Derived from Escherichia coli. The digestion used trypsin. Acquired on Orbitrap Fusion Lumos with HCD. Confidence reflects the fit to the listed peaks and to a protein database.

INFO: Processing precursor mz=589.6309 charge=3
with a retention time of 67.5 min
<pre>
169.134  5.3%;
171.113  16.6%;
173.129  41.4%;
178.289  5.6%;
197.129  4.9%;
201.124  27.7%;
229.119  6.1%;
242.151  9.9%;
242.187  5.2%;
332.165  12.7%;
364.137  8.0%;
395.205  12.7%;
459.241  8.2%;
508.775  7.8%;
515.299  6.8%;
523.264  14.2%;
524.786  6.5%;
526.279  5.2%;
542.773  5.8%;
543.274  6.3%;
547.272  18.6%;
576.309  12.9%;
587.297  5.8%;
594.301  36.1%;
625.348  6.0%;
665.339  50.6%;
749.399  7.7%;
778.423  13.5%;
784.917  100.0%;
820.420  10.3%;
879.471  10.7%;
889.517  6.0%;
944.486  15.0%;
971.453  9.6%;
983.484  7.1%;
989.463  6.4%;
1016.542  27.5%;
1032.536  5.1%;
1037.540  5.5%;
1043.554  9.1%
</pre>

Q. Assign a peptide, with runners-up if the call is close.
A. AVAIDMESATIAAQGYR - near certain

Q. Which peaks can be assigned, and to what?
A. b2 = 171.113; b3 = 242.151; y3 = 395.205; y4 = 523.264; y5 = 594.301; y6 = 665.339; y7 = 778.423; y8 = 879.471; b10-H2O = 971.453; b10 = 989.463; y10 = 1037.540

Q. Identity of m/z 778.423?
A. m/z 778.423 is identified as y7, representing the last 7 residues (IAAQGYR), charge 1+.

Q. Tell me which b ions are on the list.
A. b2, b3 and b10.